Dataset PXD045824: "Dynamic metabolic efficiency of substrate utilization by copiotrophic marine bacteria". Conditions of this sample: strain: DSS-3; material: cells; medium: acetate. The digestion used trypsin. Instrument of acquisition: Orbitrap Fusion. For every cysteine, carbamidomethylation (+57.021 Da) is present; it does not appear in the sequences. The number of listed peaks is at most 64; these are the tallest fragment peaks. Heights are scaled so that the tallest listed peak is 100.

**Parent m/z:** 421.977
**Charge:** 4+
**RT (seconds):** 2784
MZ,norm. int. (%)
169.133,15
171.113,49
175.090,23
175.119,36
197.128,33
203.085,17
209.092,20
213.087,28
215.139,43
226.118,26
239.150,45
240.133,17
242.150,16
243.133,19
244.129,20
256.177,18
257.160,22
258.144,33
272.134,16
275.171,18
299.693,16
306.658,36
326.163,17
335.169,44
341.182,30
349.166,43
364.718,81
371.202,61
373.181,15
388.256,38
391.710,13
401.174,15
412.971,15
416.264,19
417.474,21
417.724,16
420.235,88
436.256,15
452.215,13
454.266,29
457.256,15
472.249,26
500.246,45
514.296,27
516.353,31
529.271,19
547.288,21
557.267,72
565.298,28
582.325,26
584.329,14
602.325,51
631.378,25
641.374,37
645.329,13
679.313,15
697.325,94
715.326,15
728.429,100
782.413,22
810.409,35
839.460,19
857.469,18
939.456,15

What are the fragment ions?
171.113 (int. GI), 213.087 (int. PD), 215.139 (int. IE-28), 239.150 (b2-17), 242.150 (int. LQ), 243.133 (int. IE), 244.129 (int. DK), 256.177 (b2), 257.160 (y2-18), 258.144 (y2-17), 272.134 (int. RD), 275.171 (y2), 341.182 (int. PDK), 349.166 (b7-18^2), 364.718 (y6^2), 371.202 (b3), 388.256 (y3), 417.474 (prec-18^4), 417.724 (prec-17^4), 420.235 (y7-18^2), 454.266 (int. PDKL), 472.249 (a4), 500.246 (b4), 514.296 (y9^2), 516.353 (y4), 529.271 (y14^3), 557.267 (b5), 582.325 (int. PDKLQ), 584.329 (y11-18^2), 631.378 (y5), 697.325 (b7-18), 715.326 (b7), 728.429 (y6), 810.409 (b8-18), 839.460 (y7-18), 857.469 (y7), 939.456 (b9-18)

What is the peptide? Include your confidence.
VRDEGTGIEPDKLQK, very high